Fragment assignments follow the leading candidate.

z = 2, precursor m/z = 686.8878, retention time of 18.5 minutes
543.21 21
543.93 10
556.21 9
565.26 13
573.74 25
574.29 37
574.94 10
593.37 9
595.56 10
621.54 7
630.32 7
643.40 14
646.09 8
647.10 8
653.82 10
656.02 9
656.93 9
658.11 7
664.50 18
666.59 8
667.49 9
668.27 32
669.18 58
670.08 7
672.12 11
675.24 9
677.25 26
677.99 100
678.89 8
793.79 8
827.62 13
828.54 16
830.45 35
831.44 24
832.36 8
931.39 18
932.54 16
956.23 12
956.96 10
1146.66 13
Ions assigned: 543.21: b(5), 574.29: y(11)++, 677.99: precursor-H2O++, 830.45: y(8), 831.44: y(8) iso1, 931.39: y(9), 1146.66: y(11)
Candidate: PESKTPLTATLSK
ID confidence: 0.45
Close rivals: none of these, probability 0.55
Observed mass: 1371.761 Da

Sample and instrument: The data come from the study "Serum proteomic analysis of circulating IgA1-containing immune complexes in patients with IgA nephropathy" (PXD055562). Taxon: Homo sapiens. Digestion was done with trypsin. Acquisition was done on LTQ Orbitrap Velos. Fragment m/z values are accurate only to about 0.5.